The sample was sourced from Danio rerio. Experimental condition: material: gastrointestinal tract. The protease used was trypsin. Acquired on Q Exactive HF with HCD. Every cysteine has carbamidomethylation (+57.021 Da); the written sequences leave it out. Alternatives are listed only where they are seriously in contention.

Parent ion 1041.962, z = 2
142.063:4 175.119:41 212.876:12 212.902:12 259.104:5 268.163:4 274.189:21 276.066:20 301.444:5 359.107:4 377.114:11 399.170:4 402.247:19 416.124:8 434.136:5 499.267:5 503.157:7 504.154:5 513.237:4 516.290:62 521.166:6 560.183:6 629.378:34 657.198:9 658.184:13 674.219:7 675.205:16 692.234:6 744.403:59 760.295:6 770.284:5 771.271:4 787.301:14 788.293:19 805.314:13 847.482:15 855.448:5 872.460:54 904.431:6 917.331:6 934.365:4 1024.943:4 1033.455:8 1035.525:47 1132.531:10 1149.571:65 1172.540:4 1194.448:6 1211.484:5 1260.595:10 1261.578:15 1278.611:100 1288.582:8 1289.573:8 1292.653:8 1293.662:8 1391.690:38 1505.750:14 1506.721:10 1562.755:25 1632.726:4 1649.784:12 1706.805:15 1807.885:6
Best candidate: CN(deam)TGSGNIENYQDINQVR - 99%
Formula: C83H131N27O34S
Calculated monoisotopic mass: 2081.9072 Da
Matched intensity: 84%
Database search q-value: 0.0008
Protein match: Alpha-amylase (amy2a, Q6P5J0)
Species: Danio rerio
Precursor neutral mass: 2081.909 Da
Order not fixed by the main ion series: C1-N2
Interpreted peaks: 175.119 -> y1, 259.104 -> internal-SGN, 274.189 -> y2, 276.066 -> b2, 359.107 -> b3-H2O, 377.114 -> b3, 402.247 -> y3, 416.124 -> b4-H2O, 434.136 -> b4, 499.267 -> y4-NH3, 503.157 -> b5-H2O, 516.290 -> y4, 521.166 -> b5, 560.183 -> b6-H2O, 629.378 -> y5, 674.219 -> b7-H2O, 675.205 -> b7-NH3, 692.234 -> b7, 744.403 -> y6, 787.301 -> b8-H2O, 788.293 -> b8-NH3, 805.314 -> b8, 855.448 -> y7-NH3, 872.460 -> y7, 904.431 -> y16++, 917.331 -> b9-NH3, 934.365 -> b9, 1033.455 -> prec-NH3++, 1035.525 -> y8, 1132.531 -> y9-NH3, 1149.571 -> y9, 1194.448 -> b11-NH3, 1211.484 -> b11, 1260.595 -> y10-H2O, 1261.578 -> y10-NH3, 1278.611 -> y10, 1391.690 -> y11, 1505.750 -> y12, 1562.755 -> y13, 1649.784 -> y14, 1706.805 -> y15, 1807.885 -> y16